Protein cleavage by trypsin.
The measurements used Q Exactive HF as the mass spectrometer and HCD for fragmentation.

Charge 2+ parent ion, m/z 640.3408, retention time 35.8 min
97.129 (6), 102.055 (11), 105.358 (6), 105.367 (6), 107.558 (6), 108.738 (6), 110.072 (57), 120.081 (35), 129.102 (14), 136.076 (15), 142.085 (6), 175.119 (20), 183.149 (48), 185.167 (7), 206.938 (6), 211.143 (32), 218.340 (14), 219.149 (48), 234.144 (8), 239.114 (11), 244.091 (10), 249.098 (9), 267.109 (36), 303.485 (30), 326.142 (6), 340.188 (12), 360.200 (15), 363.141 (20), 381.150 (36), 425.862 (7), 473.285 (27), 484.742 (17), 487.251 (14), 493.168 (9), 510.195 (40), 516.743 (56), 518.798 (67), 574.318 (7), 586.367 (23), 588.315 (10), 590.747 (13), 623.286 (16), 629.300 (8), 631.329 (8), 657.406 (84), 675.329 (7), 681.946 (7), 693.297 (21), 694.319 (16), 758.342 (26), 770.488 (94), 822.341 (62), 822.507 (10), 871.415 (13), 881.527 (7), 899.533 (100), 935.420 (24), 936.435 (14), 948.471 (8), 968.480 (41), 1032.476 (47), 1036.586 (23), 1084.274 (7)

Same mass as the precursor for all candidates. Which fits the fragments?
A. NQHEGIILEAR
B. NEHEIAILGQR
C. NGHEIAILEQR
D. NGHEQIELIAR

B
Matches among the b and y ions: 1 for A, 14 for B, 1 for C and 1 for D.

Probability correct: 99%
Peaks accounted for: 102.055: Imm-E | 110.072: Imm-H | 175.119: y1 | 239.114: int EH-CO | 244.091: b2 | 249.098: int EH-H2O | 267.109: int EH | 360.200: y3 | 363.141: b3-H2O | 381.150: b3 | 473.285: y4 | 493.168: b4-NH3 | 510.195: b4 | 518.798: y9 2+ | 574.318: y10-H2O 2+ | 586.367: y5 | 623.286: b5 | 631.329: prec-H2O 2+ | 657.406: y6 | 694.319: b6 | 770.488: y7 | 881.527: y8-H2O | 899.533: y8 | 1036.586: y9
Further peaks fit a co-eluting peptide: FVPLEEM[Oxidation]QNR (2+, m/z 639.81): 693.297: y5 | 822.341: y6 | 935.420: y7 | 1032.476: y8